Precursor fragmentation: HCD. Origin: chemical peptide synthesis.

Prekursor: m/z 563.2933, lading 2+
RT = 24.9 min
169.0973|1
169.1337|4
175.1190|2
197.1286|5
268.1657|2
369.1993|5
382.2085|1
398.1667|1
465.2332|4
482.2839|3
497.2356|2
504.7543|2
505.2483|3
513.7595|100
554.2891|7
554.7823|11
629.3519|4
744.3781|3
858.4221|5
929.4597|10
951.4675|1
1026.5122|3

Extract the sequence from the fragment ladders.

Precursor record: m/z 563.2933 | charge 2+ | neutral mass 1124.572 Da.

The y ions, taken from the C-terminus, build up from water plus a proton (19.018):
y1 175.1190: +156.1012 = R
y3 369.1993: +194.0803 = tentatively G + H, order unknown
y4 482.2839: +113.0846 = L/I
y5 629.3519: +147.0680 = F
y6 744.3781: +115.0262 = D
y7 858.4221: +114.0440 = N
y8 929.4597: +71.0376 = A
y9 1026.5122: +97.0525 = P
MH+ exceeds the last y ion by 99.07, corresponding to V

In the b series, reading runs from the N-terminus and begins at a proton (1.007):
b2 197.1286: +196.1213 = tentatively P + V, order unknown
b3 268.1657: +71.0371 = A
b4 382.2085: +114.0428 = N
b5 497.2356: +115.0271 = D
b? 951.4675: +454.2319 = residues left unassigned
Gap between the last b ion and the whole peptide (MH+, less water): 156.10 = R

Result: VPANDFL<194.0803>R, incomplete where a mass is shown. Read L as L or I.

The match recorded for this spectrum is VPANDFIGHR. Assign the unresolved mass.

GH accounts for the 194.0803 gap (calc. 194.080).
Whole peptide: calculated 1124.573 Da, measured 1124.572.

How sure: confident
Ions assigned: 175.1190: y1 +R, 369.1993: y3 +GH, 482.2839: y4 +I, 629.3519: y5 +F, 744.3781: y6 +D, 858.4221: y7 +N, 929.4597: y8 +A, 465.2332: y8(2+), 1026.5122: y9 +P, 513.7595: y9(2+), 197.1286: b2 +VP, 268.1657: b3 +A, 382.2085: b4 +N, 497.2356: b5 +D, 951.4675: b9, 504.7543: y9-H2O(2+), 505.2483: y9-NH3(2+), 169.1337: a2, 554.2891: prec-H2O(2+), 554.7823: prec-NH3(2+), 169.0973: int. PA, 398.1667: int. PAND